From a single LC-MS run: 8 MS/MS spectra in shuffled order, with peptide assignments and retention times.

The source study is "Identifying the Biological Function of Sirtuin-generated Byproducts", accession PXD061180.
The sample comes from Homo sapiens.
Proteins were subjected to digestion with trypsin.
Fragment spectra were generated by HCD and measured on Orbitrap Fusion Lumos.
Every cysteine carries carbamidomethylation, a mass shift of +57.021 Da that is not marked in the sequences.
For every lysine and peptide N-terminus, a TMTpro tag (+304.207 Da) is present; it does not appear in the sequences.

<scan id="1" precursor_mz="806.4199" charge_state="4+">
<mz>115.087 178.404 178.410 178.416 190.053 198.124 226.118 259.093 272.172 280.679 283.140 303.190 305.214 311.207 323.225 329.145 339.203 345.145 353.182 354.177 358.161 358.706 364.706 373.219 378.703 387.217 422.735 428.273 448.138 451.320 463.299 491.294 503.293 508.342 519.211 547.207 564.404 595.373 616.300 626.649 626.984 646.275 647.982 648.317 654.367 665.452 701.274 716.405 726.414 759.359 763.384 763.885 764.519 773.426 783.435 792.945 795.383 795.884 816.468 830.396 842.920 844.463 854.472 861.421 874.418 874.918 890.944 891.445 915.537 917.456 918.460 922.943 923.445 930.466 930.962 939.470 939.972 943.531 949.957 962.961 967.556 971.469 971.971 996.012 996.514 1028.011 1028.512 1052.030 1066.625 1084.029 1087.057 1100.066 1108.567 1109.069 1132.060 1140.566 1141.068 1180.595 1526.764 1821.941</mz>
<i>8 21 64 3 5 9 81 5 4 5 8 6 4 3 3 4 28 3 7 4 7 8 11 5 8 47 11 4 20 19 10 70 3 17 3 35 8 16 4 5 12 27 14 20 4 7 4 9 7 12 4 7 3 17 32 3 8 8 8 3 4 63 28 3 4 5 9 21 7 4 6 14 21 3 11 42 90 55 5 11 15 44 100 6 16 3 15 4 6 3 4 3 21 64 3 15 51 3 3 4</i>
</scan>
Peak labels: y18(2+) isotope at 971.971; y18-CH4SO(2+) isotope at 939.972; b1 at 491.294; b5 at 844.463; b6 at 943.531; y18(2+) at 971.469; y18-CH4SO(2+) at 939.470; int. PQL at 339.203; y21-CH4SO(2+) at 1108.567; y17(2+) isotope at 923.445; y18(3+) isotope at 648.317; b4 at 773.426; y21(2+) at 1140.566; y17(2+) at 922.943; y18(3+) at 647.982; y18-NH3(2+) at 962.961; a1 at 463.299; y17-CH4SO(2+) at 890.944; b3 at 716.405; y14(2+) isotope at 795.884; int. PQG at 283.140; y14(2+) at 795.383; a5 at 816.468; y14-CH4SO(2+) isotope at 763.885; a6 at 915.537; int. PPSA at 353.182; y19-CH4SO(2+) at 996.012; y16(2+) isotope at 874.918; y3 at 428.273; y14-CH4SO(2+) at 763.384; y2 at 272.172; int. PQGA at 354.177; y5 at 654.367; tag ion at 305.214; y16(2+) at 874.418; y19(2+) at 1028.011; y21-NH3(2+) at 1132.060
Candidate: WPQGAVPQLPPSAPATSEM(+15.99)TTTPERPR (0.99)
Elution time: 48.7 minutes

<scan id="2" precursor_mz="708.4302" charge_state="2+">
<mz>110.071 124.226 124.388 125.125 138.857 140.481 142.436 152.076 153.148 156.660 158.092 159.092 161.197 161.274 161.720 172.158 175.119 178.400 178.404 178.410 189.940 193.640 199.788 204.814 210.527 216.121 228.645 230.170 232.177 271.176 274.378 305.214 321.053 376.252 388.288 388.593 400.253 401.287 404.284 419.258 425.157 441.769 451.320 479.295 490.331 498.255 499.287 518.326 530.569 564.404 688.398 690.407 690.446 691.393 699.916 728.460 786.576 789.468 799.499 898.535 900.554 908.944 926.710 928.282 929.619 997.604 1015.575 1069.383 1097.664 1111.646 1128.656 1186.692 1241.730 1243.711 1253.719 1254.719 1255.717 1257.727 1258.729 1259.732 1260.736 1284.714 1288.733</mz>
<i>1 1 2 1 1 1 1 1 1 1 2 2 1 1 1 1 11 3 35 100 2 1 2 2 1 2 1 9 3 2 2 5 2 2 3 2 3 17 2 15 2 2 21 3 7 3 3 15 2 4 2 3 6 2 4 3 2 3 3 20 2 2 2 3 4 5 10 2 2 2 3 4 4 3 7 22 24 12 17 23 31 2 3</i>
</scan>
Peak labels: y8 at 898.535; y3 at 401.287; b2 at 518.326; b1 at 419.258; y1 at 175.119; b7 at 1015.575; a2 at 490.331; tag ion at 305.214; y9 at 997.604; parent-NH3(2+) at 699.916; b4 at 728.460; int. PLATD at 498.255; b8 at 1128.656; y4-NH3 at 499.287; b5 at 799.499; y6 at 688.398; y2-NH3 at 271.176; b6 at 900.554; y1-NH3 at 158.092
Candidate: NVPLATDLIR (0.99)
Elution time: 59.1 minutes

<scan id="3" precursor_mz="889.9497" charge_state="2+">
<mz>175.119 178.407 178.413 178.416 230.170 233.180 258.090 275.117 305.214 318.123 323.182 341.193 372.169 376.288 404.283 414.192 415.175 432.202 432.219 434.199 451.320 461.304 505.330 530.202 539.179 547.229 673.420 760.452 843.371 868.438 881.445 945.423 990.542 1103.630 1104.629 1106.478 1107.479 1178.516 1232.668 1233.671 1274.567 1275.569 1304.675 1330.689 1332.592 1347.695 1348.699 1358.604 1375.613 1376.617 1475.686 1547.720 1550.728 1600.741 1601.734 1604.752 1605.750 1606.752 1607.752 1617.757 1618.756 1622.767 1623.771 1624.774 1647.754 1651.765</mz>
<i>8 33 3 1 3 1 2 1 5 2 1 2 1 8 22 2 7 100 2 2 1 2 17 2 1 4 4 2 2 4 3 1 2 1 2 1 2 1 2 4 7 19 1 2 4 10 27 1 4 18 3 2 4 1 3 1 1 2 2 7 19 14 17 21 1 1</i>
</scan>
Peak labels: y3 at 432.202; b1 at 404.283; b2 at 505.330; b10 at 1347.695; a1 at 376.288; y1 at 175.119; y3-NH3 at 415.175; y11 at 1274.567; tag ion at 305.214; y4 at 547.229; y12 at 1375.613; b4 at 673.420; b7 at 990.542; int. PC at 258.090; b9 at 1232.668; b5 at 760.452; y4-NH3 at 530.202; y2-NH3 at 318.123; y3-H2O at 414.192; y9 at 1106.478; b8 at 1103.630
Candidate: VTPASETLEDPCR (0.99)
Elution time: 19.7 minutes

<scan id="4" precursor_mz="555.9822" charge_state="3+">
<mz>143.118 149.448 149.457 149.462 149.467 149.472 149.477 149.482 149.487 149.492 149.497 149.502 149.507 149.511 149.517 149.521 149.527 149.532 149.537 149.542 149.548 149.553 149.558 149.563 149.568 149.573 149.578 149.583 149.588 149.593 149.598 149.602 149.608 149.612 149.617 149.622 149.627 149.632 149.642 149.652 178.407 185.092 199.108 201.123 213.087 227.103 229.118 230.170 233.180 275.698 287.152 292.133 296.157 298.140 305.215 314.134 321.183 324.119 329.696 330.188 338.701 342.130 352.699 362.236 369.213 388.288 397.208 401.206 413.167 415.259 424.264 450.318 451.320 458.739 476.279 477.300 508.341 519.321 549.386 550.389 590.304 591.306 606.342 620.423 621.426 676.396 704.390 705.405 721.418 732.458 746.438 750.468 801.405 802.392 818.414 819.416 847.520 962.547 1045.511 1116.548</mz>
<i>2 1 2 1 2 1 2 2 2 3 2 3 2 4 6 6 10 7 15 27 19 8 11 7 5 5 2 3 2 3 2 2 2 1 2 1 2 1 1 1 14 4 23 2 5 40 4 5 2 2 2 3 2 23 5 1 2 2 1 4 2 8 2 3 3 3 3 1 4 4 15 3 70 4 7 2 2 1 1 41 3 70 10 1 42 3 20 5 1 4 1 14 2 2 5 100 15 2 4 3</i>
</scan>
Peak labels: b5 at 819.416; b3 at 591.306; y1 at 451.320; y3 at 621.426; y2 at 550.389; int. PE at 227.103; int. PEA at 298.140; int. PE-CO at 199.108; b4 at 704.390; y5(2+) at 424.264; y5 at 847.520; y4 at 750.468; int. DPE at 342.130; b2 at 476.279; int. DP at 213.087; tag ion at 305.215; y5-H2O(2+) at 415.259; y4-H2O at 732.458; b7 at 1045.511; int. DI at 229.118; int. DP-CO at 185.092; int. DPEA at 413.167; b1 at 362.236; int. PEAV at 397.208; a4 at 676.396; b8 at 1116.548; b5-H2O at 801.405; y6 at 962.547; int. DPE-H2O at 324.119; int. DI-CO at 201.123; b5-NH3 at 802.392; y2(2+) at 275.698
Candidate: GNDIDPEAVK (0.99)
Elution time: 21.5 minutes

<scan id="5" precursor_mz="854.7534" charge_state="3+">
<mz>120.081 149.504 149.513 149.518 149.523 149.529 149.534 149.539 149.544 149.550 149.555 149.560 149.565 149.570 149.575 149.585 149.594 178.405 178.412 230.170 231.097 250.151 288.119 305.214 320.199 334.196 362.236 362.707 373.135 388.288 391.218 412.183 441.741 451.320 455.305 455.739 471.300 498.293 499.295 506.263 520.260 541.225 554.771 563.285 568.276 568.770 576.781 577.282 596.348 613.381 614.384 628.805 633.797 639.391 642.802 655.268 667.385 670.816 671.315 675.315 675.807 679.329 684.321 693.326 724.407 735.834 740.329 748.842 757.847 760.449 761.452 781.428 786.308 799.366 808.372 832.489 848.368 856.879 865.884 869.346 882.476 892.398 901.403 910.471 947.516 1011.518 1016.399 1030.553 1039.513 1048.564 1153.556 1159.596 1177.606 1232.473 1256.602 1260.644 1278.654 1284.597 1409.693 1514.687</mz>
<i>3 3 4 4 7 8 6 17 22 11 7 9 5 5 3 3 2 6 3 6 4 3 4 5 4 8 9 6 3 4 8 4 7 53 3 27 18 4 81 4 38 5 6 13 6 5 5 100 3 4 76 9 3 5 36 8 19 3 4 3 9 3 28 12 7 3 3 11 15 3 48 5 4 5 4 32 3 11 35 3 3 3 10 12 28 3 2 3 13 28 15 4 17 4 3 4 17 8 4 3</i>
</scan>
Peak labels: b9(2+) at 577.282; b2 at 499.295; y2 at 614.384; y1 at 451.320; y3 at 761.452; b8(2+) at 520.260; b10(2+) at 642.802; b14(2+) at 865.884; y4 at 832.489; b11-H2O(2+) at 684.321; y6 at 1048.564; y5 at 947.516; b7(2+) at 455.739; b4 at 667.385; a2 at 471.300; y8 at 1278.654; y7 at 1177.606; b12(2+) at 757.847; b9 at 1153.556; b8 at 1039.513; b11(2+) at 693.326; b7 at 910.471; b14-H2O(2+) at 856.879; b12-H2O(2+) at 748.842; b15(2+) at 901.403; b1 at 362.236; b6(2+) at 391.218; b4(2+) at 334.196; b10 at 1284.597; b5 at 724.407; b9-H2O(2+) at 568.276; b5(2+) at 362.707; tag ion at 305.214; b13-H2O(2+) at 799.366; int. PAGGEE at 541.225; b6 at 781.428; b9-NH3(2+) at 568.770; a4 at 639.391; y7-H2O at 1159.596; y8-H2O at 1260.644; int. PAGGE at 412.183; b13(2+) at 808.372; int. TDA at 288.119; y9 at 1409.693; int. TE at 231.097; imm(F) at 120.081; b3 at 596.348; b15-H2O(2+) at 892.398; a10 at 1256.602; a7 at 882.476; a8 at 1011.518; y6-H2O at 1030.553; b12 at 1514.687; b10-H2O(2+) at 633.797; b2(2+) at 250.151; int. EEN at 373.135
Candidate: GHPAGGEENMTETDAFYK (0.99)
Elution time: 21.7 minutes

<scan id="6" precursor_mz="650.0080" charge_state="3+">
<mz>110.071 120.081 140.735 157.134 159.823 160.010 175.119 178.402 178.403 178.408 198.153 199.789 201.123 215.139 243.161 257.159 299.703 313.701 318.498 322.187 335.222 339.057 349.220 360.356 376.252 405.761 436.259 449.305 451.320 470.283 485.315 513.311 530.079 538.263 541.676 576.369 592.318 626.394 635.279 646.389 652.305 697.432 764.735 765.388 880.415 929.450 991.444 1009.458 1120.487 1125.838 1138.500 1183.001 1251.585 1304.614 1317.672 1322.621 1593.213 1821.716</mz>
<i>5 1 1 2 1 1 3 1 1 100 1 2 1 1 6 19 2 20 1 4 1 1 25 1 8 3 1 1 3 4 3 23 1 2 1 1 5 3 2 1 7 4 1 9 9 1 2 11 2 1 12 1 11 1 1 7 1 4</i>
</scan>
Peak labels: b4(2+) at 349.220; b2 at 513.311; b3(2+) at 313.701; b2(2+) at 257.159; y9 at 1138.500; y10 at 1251.585; y8 at 1009.458; y7 at 880.415; y6 at 765.388; b1 at 376.252; y11 at 1322.621; y5 at 652.305; b8(2+) at 592.318; imm(H) at 110.071; y2 at 322.187; b6(2+) at 470.283; b4 at 697.432; b3 at 626.394; y1 at 175.119; b5(2+) at 405.761; a2 at 485.315; y8-H2O at 991.444; y9-H2O at 1120.487; y4 at 538.263; y5-NH3 at 635.279; imm(F) at 120.081; y11-H2O at 1304.614
Candidate: AHLALEEDLNSEFR (0.99)
Elution time: 88.4 minutes

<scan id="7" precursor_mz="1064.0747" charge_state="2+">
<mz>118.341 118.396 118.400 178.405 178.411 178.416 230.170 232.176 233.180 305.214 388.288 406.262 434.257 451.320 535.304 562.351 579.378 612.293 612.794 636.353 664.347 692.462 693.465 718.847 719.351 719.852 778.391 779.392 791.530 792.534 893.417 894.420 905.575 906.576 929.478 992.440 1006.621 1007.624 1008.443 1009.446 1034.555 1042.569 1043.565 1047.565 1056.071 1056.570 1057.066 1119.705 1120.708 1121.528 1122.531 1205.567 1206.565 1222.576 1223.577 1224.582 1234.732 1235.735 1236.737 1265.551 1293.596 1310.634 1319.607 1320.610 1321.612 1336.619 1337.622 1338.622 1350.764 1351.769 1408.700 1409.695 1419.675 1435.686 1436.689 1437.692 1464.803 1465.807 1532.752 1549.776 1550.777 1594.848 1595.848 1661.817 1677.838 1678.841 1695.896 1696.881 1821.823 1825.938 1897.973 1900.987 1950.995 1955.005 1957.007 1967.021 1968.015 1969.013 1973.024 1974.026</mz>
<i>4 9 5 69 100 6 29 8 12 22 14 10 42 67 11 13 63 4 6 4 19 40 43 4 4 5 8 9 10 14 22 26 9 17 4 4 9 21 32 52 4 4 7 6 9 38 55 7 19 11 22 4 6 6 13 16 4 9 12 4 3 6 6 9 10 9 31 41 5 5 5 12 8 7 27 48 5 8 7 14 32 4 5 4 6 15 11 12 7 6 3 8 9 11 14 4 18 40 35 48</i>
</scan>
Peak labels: y1 at 451.320; y2 at 579.378; b1 at 434.257; y3 at 692.462; b6 at 1008.443; b5 at 893.417; tag ion at 305.214; b3 at 664.347; y2-NH3 at 562.351; b2 at 535.304; b7 at 1121.528; y4 at 791.530; a1 at 406.262; y5 at 905.575; b9 at 1336.619; y6 at 1006.621; b4 at 778.391; b10 at 1435.686; y7 at 1119.705; b8 at 1222.576; y8 at 1234.732; a3 at 636.353
Candidate: ETENDDLTNVIQK (0.99)
Elution time: 37.0 minutes

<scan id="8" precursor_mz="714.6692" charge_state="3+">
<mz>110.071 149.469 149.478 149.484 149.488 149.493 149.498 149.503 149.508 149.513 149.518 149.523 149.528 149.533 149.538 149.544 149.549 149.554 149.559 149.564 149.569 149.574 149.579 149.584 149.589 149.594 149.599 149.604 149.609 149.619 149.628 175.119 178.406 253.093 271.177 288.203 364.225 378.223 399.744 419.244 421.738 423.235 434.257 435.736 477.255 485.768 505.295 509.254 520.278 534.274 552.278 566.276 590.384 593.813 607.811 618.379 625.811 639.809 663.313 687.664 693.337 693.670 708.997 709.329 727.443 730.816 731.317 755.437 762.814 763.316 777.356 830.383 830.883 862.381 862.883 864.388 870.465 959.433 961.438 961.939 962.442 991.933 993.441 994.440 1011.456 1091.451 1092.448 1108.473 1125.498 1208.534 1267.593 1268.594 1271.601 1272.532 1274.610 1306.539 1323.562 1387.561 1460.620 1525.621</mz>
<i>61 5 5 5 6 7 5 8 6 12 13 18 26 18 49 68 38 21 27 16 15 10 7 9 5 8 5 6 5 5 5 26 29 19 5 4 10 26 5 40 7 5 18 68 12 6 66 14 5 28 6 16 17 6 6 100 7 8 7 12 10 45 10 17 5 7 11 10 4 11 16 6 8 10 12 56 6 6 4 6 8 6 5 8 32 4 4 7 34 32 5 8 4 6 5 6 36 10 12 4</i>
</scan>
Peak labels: b3 at 618.379; b5(2+) at 435.736; b2 at 505.295; imm(H) at 110.071; y7 at 864.388; y3 at 419.244; y11-CH4SO at 1323.562; y9 at 1125.498; y10-CH4SO at 1208.534; y8 at 1011.456; y4 at 534.274; b4(2+) at 378.223; y1 at 175.119; int. HD at 253.093; b1 at 434.257; a3 at 590.384; parent-NH3(3+) isotope at 709.329; y6 at 777.356; b7(2+) at 566.276; b6(2+) at 509.254; b12(2+) isotope at 862.883; y12-CH4SO at 1460.620; y12-CH4SO(2+) isotope at 731.317; b12(2+) at 862.381; y11 at 1387.561; parent-NH3(3+) at 708.997; parent-CH4SO(3+) at 693.337; b4 at 755.437; b8(2+) at 639.809; y5 at 663.313; y9-NH3 at 1108.473; y12-CH4SO(2+) at 730.816; y10 at 1272.532; b5 at 870.465; a4 at 727.443; y8-H2O at 993.441; y2-NH3 at 271.177; y12(2+) at 762.814; y2 at 288.203
Candidate: EAIHDM(+15.99)NFSNEDMIR (0.99)
Elution time: 19.9 minutes